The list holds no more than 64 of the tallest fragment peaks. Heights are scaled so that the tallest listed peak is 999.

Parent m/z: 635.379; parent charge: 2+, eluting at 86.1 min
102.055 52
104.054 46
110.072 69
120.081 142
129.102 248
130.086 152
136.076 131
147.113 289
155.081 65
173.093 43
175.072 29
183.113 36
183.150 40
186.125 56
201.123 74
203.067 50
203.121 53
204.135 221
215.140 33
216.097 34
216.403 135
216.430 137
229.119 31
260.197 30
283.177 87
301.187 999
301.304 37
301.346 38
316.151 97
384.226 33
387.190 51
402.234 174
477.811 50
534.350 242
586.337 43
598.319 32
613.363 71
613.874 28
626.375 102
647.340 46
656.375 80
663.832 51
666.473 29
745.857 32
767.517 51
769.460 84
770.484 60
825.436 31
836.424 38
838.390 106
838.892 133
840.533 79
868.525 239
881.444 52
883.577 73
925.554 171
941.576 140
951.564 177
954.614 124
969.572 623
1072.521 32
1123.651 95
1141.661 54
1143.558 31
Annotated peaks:
147.11 → y1 +K
204.14 → y2 +G
301.19 → y3 +P
402.23 → y4 +T
770.48 → y7 +RIV
883.58 → y8 +L
954.61 → y9 +A
477.81 → y9 2+
534.35 → y10 2+ +I
203.07 → b2 +SD
316.15 → b3 +I
387.19 → b4 +A
656.38 → b6 +LR
769.46 → b7 +I
868.53 → b8 +V
969.57 → b9 +T
1123.65 → b11 +PG
129.10 → y1-H2O
130.09 → y1-NH3
186.13 → y2-H2O
283.18 → y3-H2O
384.23 → y4-H2O
951.56 → b9-H2O
175.07 → a2
840.53 → a8
941.58 → a9
626.38 → parent-H2O 2+
155.08 → internal PG
183.11 → internal VT-H2O
201.12 → internal VT
229.12 → internal DI
Best candidate: SDIALRIVTPGK (confident, 99%)
Modified residues: none
Molecular formula: C56H100N16O17
Monoisotopic mass: 1268.7452 Da
Share of listed intensity explained: 70%
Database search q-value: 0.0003
Protein: Fructose-bisphosphate aldolase C (Aldoc, P05063)
Precursor neutral mass: 1268.743 Da

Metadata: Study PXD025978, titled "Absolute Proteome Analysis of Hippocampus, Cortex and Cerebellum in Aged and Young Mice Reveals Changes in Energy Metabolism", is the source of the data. Biological source: Mus musculus. Sample details: strain: C57BL/10J; extract: SDS lysate, MED FASP LysC and trypsin digest. The protease here was trypsin. Which instrument and fragmentation? Q Exactive HF and HCD.